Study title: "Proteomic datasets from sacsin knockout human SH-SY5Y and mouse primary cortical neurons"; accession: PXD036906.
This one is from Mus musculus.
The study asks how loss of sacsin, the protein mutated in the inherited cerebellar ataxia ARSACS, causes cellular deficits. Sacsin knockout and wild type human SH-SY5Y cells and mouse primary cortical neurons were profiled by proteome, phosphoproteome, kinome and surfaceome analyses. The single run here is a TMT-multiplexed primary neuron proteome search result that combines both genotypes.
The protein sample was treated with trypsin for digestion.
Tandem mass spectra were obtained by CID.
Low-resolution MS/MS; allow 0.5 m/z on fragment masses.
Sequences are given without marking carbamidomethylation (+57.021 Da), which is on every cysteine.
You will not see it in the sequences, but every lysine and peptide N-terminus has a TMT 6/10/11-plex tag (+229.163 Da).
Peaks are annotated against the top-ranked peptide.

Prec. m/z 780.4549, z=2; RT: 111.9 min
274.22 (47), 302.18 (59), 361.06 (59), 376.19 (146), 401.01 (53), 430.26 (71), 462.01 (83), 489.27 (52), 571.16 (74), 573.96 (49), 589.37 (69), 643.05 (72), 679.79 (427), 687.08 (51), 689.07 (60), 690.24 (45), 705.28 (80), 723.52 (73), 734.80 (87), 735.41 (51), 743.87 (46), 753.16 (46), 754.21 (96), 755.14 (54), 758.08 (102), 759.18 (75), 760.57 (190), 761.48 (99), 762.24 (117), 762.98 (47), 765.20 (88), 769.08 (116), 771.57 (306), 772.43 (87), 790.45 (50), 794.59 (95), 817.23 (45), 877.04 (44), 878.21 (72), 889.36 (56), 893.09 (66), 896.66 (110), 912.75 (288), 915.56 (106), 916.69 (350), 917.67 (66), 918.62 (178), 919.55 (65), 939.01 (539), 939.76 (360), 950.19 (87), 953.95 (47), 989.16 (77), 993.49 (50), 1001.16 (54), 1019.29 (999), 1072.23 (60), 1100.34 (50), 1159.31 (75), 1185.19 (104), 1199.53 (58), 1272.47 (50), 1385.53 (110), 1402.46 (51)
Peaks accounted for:
- 361.06: b(1)
- 771.57: precursor-H2O++
Peptide: MVNLTELELIR
Chance of being right: 90%
Modifications: only the fixed ones; Molecular formula: C66[13C]4H123N16[15N]O20S; Calculated monoisotopic mass: 1558.8956 Da; Bonds covered: 1 of 10; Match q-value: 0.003; Protein: Volume-regulated anion channel subunit LRRC8A (Lrrc8a, Q80WG5); Protein positions: 590-600; Species: Mus musculus; Observed mass: 1558.895 Da; Order not shown by the fragments: V2-R11